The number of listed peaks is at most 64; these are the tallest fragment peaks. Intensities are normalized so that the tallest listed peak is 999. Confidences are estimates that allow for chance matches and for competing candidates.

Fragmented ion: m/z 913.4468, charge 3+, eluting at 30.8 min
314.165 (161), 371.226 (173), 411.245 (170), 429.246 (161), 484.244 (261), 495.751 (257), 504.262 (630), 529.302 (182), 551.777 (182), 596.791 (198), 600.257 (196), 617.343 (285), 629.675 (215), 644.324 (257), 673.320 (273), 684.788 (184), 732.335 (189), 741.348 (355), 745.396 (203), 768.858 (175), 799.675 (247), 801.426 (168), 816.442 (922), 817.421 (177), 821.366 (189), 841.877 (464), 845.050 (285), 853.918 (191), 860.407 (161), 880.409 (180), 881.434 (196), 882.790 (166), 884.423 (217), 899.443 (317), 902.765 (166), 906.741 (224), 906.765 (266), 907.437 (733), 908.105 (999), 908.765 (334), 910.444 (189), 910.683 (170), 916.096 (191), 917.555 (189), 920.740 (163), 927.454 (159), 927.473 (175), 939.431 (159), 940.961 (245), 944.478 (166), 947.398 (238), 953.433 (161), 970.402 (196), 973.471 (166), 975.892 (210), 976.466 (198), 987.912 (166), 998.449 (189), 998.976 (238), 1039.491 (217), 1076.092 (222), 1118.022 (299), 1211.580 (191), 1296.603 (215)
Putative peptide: KLDGETTDLQDQIAELQAQIDELK plus an aluminium ion in place of three protons (+23.958 Da), site not determined
Conf.: 40%
Runners-up: another sequence or form (60%)
Neutral mass: 2737.319 Da
Fragment annotation: 504.262 y4; 617.343 y5; 745.396 y6; 816.442 y7; 944.478 y8; 529.302 y9²⁺; 644.324 b6; 860.407 b8; 973.471 b9; 684.788 b12²⁺; 741.348 b13²⁺; 1118.022 b20²⁺; 1296.603 b23²⁺; 371.226 y3-H2O; 927.473 y8-NH3; 1039.491 y18-NH3²⁺; 732.335 b13-H2O²⁺; 953.433 b17-NH3²⁺; 907.437 prec-H2O³⁺; 314.165 int. IAE

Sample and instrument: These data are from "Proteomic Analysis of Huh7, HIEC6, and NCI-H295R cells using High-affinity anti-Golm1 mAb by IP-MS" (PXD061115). Material from Homo sapiens was analysed. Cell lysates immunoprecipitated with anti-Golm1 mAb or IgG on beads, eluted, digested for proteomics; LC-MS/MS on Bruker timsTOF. Protease: trypsin. Run on Bruker Daltonics timsTOF series.